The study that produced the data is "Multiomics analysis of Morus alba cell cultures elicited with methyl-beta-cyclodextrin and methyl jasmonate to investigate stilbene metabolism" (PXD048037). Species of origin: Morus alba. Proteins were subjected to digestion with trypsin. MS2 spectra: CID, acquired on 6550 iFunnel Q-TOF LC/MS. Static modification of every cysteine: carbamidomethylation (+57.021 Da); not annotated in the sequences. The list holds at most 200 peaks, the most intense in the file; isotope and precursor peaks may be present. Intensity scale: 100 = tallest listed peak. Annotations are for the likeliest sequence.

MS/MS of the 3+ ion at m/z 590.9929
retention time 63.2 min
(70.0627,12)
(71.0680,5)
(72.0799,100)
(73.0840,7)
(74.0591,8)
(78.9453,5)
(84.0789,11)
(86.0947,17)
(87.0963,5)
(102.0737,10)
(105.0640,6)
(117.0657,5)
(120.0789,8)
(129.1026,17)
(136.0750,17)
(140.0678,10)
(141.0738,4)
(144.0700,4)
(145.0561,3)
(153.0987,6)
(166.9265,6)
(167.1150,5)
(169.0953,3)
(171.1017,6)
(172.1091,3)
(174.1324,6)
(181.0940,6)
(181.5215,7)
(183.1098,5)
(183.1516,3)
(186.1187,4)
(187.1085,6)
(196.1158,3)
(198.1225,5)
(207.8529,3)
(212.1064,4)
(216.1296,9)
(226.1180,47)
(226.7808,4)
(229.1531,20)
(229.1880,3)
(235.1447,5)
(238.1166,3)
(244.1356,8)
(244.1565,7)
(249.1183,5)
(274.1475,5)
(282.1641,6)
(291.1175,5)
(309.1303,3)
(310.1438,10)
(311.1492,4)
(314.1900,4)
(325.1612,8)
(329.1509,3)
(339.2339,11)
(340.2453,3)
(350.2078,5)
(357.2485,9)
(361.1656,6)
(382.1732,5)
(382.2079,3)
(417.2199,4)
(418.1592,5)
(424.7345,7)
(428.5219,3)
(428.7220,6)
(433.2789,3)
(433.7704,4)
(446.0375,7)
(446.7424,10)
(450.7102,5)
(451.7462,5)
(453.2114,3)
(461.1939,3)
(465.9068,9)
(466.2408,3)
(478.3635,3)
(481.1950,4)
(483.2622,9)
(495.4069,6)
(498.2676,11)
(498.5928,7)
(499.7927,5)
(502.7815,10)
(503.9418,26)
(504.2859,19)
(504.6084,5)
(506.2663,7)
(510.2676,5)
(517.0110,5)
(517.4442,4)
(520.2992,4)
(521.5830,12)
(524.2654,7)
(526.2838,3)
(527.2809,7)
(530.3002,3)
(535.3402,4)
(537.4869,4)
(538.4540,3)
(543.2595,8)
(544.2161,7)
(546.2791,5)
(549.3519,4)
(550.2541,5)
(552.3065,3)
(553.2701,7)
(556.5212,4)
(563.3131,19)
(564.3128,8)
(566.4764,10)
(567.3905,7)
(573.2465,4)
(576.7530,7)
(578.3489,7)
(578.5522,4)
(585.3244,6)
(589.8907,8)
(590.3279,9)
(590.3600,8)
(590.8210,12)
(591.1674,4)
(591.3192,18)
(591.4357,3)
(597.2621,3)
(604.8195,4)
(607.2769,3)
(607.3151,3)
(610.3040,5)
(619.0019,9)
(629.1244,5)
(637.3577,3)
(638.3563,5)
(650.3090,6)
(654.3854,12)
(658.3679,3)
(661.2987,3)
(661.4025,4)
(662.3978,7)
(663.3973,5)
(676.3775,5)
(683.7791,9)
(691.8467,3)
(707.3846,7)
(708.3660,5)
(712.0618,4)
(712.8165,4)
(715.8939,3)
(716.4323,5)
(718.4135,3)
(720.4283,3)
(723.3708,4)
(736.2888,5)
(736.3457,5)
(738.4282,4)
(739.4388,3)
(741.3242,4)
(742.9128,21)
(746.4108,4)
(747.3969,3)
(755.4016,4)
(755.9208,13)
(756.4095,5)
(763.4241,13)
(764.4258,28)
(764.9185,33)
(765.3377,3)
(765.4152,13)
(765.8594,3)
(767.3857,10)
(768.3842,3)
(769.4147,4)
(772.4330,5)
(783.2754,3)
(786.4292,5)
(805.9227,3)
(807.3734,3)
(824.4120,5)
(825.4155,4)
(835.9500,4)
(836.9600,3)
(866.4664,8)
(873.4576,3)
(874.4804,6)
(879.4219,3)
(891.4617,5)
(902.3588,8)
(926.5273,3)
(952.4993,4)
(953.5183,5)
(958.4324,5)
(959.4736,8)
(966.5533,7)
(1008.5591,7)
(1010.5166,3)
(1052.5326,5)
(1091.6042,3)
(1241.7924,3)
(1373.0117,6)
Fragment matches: imm(P) = 70.0627 | imm(V) = 72.0799 | imm(V) iso1 = 73.0840 | y1^2 = 74.0591 | imm(K-NH3) = 84.0789 | imm(L/I) = 86.0947 | a2 = 117.0657 | y1-H2O = 129.1026 | y2-NH3 = 187.1085 | a3 = 216.1296 | b3-H2O = 226.1180 | y5^2 = 282.1641 | y9^2 = 502.7815 | internal-PPETV = 524.2654 | y5-NH3 = 546.2791 | y5 = 563.3131 | y5 iso1 = 564.3128 | precursor-NH3^3 = 585.3244 | b7-H2O = 650.3090 | y12-H2O^2 = 658.3679 | y13-NH3^2 = 707.3846 | y13^2 = 715.8939 | y7-NH3 = 746.4108 | y14-H2O^2 = 755.4016 | y14-NH3^2 = 755.9208 | y7 = 763.4241 | y14^2 = 764.4258 | b8 = 767.3857 | b8 iso1 = 768.3842 | y8-H2O = 873.4576
Plausible peptides:
1. GSVPPETVLQTVSK[+43.0058]TGK - 0.20
2. GSVPPETVLQTVSKTGK[+43.0058] - 0.15
3. something else - 0.65
Positional isomers that this scan does not fully resolve.
Measured neutral mass: 1769.957 Da